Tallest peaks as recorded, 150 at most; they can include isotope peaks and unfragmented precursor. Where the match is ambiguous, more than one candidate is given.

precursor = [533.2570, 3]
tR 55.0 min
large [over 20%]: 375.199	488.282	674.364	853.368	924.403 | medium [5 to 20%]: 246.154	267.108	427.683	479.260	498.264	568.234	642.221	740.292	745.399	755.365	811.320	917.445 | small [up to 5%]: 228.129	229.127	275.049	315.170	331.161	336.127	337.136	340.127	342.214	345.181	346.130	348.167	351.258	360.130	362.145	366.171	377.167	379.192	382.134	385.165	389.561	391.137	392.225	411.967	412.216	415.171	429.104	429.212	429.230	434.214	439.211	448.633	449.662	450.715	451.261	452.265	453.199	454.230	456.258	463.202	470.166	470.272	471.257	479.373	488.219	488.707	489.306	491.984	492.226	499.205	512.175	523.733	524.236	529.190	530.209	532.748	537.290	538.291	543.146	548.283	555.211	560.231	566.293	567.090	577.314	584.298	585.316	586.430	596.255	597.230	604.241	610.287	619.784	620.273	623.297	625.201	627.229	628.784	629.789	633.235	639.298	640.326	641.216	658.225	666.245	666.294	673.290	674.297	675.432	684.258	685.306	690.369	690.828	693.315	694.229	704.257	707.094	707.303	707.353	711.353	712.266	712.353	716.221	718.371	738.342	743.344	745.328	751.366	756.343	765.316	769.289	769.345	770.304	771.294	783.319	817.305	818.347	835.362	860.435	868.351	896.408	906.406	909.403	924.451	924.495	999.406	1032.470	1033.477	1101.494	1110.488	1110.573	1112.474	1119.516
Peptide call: IVEHSN(+0.98)GDAWLEAR
Reliability: very strong, 99%
Modified residues: deamidation on N6 | Formula: C69H104N20O24 | Mass error: -2.5 ppm | Bond coverage: 11 of 13 | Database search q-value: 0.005 | Protein match: Iron-sulfur cluster biogenesis chaperone, mitochondrial (ssc1, P22774) | Species: Schizosaccharomyces pombe | Precursor neutral mass: 1596.749 Da | Order taken from the database: I1-V2, A13-R14
Peak identities: y2 (246.15), y3 (375.20), y4 (488.28), y5 (674.36), y6 (745.40), y7 (860.44), y8 (917.45), y9 (1032.47), y10 (1119.52), y11(2+) (628.78), y12(2+) (693.32), b4 (479.26), b5 (566.29), b7 (738.34), b8 (853.37), b9 (924.40), b10 (1110.49), y2-NH3 (229.13), y4-H2O (470.27), y4-NH3 (471.26), y8-NH3(2+) (450.72), y10-H2O (1101.49), y11-H2O(2+) (619.78), y11-NH3(2+) (620.27), b5-H2O (548.28), b8-H2O (835.36), b9-H2O (906.41), a9 (896.41), internal EH (267.11), internal HSN(+0.98) (340.13), internal WLE (429.21)

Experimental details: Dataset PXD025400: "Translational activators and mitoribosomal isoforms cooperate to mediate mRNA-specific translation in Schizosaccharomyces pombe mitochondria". The specimen is from Schizosaccharomyces pombe 927. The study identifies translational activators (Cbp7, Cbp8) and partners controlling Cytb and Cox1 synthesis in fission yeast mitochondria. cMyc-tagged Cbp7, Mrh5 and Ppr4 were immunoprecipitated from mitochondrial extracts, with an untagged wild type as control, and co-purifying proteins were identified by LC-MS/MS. Sample details: material: mitochondria; extract: anti-cMyc immunoprecipitate. Digestion of the proteins employed trypsin. Instrument: timsTOF Pro.